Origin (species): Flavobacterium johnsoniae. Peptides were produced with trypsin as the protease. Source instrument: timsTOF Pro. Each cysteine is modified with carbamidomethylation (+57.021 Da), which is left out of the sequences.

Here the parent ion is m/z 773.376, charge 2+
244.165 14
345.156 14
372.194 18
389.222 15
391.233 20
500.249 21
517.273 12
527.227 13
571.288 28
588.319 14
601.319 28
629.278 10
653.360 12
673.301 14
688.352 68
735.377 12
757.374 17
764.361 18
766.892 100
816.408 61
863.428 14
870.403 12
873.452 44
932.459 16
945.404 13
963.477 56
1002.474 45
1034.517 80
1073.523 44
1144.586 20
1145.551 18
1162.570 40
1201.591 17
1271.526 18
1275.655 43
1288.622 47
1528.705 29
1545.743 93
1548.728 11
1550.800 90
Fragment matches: 244.165 y2, 391.233 y3, 653.360 y5, 873.452 y7, 1073.523 y9, 1201.591 y10, 1288.622 y11, 345.156 b3, 673.301 b6, 527.227 b5-NH3, 764.361 precursor-H2O 2+, 1545.743 precursor
Proposed sequence: WASQAEGYYVFPK [0.99]
Chemical formula: C75H100N16O20; Matched intensity: 28%; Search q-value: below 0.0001; Residues whose order the peaks leave open: W1-A2, A5-E6, G7-Y8, Y9-V10, P12-K13